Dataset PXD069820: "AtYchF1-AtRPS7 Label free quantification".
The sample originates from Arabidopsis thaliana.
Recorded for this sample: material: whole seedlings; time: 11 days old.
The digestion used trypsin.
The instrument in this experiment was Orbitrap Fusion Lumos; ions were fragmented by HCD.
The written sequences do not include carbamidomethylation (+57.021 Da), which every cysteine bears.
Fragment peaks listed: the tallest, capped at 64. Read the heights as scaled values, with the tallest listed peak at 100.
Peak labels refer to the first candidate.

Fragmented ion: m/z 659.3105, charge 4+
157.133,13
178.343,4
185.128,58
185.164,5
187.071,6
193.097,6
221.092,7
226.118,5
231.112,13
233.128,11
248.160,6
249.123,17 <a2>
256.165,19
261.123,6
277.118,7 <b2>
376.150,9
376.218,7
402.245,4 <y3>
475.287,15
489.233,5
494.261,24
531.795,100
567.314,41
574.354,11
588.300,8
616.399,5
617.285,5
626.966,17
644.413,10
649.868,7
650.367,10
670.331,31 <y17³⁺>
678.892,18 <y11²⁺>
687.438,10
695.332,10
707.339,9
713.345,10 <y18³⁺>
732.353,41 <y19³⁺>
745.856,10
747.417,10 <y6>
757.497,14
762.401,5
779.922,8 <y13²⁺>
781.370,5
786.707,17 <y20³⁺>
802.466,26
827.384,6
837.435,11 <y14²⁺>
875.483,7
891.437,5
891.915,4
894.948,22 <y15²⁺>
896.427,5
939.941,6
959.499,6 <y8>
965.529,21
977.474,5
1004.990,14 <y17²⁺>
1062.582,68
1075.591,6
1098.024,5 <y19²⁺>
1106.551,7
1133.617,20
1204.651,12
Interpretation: EFYGEGYDDSDKRIPDMTIINR
ID confidence: confident
Chemical formula: C114H172N30O40S
Calculated monoisotopic mass: 2633.2068 Da
Explained intensity: 24%
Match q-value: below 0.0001
Neutral mass: 2633.213 Da
Residues the ladder does not order: E1-F2, G6-Y7, S10-D11, K12-I14, P15-D16, M17-I19, I20-R22
Likely interfering peptide: IAAPYDLVVQTK (2+), giving 185.128 b2, 248.160 y2, 256.165 b3, 376.218 y3, 475.287 y4, 574.354 y5, 687.438 y6, 802.466 y7, 965.529 y8, 1062.582 y9, 1133.617 y10, 1204.651 y11